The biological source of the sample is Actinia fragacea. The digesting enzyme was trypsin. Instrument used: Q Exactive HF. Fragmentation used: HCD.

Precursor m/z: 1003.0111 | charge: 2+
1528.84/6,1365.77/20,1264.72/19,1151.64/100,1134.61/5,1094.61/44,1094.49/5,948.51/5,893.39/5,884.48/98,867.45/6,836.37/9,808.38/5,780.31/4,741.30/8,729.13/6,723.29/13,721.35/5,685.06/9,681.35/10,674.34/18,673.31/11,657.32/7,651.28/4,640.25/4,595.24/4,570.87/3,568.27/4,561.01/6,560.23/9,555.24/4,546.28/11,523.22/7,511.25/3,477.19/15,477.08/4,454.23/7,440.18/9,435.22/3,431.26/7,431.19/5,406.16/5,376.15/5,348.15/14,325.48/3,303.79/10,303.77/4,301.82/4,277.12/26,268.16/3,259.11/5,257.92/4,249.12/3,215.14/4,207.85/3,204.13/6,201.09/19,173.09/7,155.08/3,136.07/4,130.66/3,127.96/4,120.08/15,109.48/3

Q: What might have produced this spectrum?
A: AEFEYTIGPIPIQDNLGK
P(correct): 99%

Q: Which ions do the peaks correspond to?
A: 204.13 y2+, 431.26 y4+, 546.28 y5+, 674.34 y6+, 884.48 y8+, 1094.61 y10+, 1151.64 y11+, 1264.72 y12+, 1365.77 y13+, 1528.84 y14+, 201.09 b2+, 348.15 b3+, 477.19 b4+, 640.25 b5+, 741.30 b6+, 657.32 y6-NH3+, 867.45 y8-NH3+, 1134.61 y11-NH3+, 723.29 b6-H2O+, 836.37 b7-H2O+, 173.09 a2+, 155.08 internal GP, 215.14 internal TI, 249.12 internal EF-CO, 259.11 internal EF-H2O, 268.16 internal IGP, 277.12 internal EF, 406.16 internal EFE, 435.22 internal YTIG, 440.18 internal FEY, 454.23 internal PIQD, 568.27 internal PIQDN, 681.35 internal PIQDNL, 120.08 Imm-F, 136.07 Imm-Y

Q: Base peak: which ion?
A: Assignment for m/z 1151.64: y11+, i.e. the last 11 residues (GPIPIQDNLGK), charge 1+.